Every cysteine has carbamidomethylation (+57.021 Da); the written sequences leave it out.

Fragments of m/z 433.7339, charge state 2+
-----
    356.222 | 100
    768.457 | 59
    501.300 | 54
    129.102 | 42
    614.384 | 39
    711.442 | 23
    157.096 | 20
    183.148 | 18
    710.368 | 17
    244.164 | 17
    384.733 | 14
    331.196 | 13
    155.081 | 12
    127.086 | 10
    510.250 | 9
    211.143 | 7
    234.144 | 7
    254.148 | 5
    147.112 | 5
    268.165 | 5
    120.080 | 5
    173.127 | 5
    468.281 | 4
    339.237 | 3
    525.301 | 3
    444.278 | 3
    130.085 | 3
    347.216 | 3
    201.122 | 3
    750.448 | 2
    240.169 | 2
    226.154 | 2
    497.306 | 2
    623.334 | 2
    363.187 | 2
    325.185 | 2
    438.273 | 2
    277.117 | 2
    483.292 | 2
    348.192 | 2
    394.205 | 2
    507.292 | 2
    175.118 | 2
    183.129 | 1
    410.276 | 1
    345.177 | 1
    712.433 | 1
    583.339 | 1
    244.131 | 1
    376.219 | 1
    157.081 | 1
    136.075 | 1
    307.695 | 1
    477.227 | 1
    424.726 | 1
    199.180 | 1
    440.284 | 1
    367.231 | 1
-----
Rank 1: GVSLFESK, probability 99%
Modifications: none | Bond coverage: 6 of 7 | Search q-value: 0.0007 | Observed mass: 865.453 Da | Residues the ladder does not order: G1-V2
Annotated peaks: F immonium at 120.080, a2 at 129.102, y1-NH3 at 130.085, y1 at 147.112, b2 at 157.096, y2 at 234.144, b3 at 244.131, y3-H2O at 345.177, internal SLF at 348.192, y3 at 363.187, precursor-H2O^2 at 424.726, y4 at 510.250, y5 at 623.334, y6 at 710.368

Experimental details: Organism(s): Caenorhabditis elegans. The sample: material: embryos; treatment: heat stress (26 °C); extract: GFP-Trap immunoprecipitation. Protease: trypsin. The measurements used Orbitrap Exploris 480 as the mass spectrometer and HCD for fragmentation.